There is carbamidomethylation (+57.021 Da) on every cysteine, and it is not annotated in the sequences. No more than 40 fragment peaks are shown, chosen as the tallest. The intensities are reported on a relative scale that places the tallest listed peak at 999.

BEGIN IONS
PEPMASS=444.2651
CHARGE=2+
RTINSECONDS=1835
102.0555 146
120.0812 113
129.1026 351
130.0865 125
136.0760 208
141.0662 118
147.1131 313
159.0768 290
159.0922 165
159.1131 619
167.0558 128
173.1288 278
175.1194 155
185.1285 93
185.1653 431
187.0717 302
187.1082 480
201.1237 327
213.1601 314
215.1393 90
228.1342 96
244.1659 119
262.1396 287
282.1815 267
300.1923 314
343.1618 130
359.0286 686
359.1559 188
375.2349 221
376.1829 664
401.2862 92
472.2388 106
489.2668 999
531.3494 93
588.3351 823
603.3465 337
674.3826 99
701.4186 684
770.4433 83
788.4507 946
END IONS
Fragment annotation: 147.1131 = y1 +K | 262.1396 = y2 +D | 376.1829 = y3 +N | 489.2668 = y4 +L | 588.3351 = y5 +V | 701.4186 = y6 +L | 788.4507 = y7 +S | 187.1082 = b2 +VS | 300.1923 = b3 +L | 129.1026 = y1-H2O | 130.0865 = y1-NH3 | 359.1559 = y3-NH3 | 472.2388 = y4-NH3 | 770.4433 = y7-H2O | 282.1815 = b3-H2O | 159.1131 = a2 | 173.1288 = internal SL-CO | 185.1653 = internal LV-CO | 201.1237 = internal SL | 213.1601 = internal LV | 228.1342 = internal LN | 343.1618 = internal LND
First choice: VSLVLNDK
Estimated probability: 0.99
Not ruled out: n/a
Share of listed intensity explained: 72% | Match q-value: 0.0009 | Source protein: Alpha-adducin-like (LOC116296815, A0A6P8HWJ8) | Order not shown by the fragments: none

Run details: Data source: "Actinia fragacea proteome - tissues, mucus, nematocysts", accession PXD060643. Organism: Actinia fragacea. Recorded for this sample: extract: SDT buffer protein extract, trypsin digest. For digestion, trypsin was used. Run on Q Exactive HF, fragmented with HCD.